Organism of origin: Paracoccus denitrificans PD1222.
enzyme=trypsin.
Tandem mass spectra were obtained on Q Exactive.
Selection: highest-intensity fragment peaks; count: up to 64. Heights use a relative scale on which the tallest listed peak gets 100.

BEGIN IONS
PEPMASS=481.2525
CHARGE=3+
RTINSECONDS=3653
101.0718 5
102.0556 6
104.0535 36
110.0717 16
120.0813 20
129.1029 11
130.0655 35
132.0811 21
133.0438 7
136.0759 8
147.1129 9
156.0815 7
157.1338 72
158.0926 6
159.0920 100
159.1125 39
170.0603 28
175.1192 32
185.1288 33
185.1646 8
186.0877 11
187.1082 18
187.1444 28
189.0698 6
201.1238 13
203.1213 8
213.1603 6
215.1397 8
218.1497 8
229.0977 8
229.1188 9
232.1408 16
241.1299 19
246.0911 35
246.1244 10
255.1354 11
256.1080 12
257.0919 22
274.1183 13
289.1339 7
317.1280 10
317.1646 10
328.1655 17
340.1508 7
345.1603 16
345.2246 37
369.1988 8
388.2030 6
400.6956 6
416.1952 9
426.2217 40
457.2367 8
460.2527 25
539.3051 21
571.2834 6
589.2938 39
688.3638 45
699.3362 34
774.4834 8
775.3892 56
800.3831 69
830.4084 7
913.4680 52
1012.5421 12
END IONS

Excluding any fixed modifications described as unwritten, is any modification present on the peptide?
Yes, it has carbamidomethylation on C9.

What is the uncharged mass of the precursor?
1440.736 Da, where the mass equals 3 times (m/z − 1.00728).

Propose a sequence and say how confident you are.
* LAGGMVLTC[Carbamidomethyl]LGGHR | confident

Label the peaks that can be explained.
157.1338: a2, 800.3831: y7, 913.4680: y8, 426.2217: y4, 104.0535: immonium M, 246.0911: int GGM, 699.3362: y6, 185.1288: b2, 175.1192: y1, 539.3051: y5, 110.0717: immonium H, 345.1603: int GGMV, 1012.5421: y9, 186.0877: int AGG, 317.1280: int AGGM, 457.2367: y8²⁺, 369.1988: y3, 133.0438: immonium C(cam), 158.0926: y1-NH3, 400.6956: y7²⁺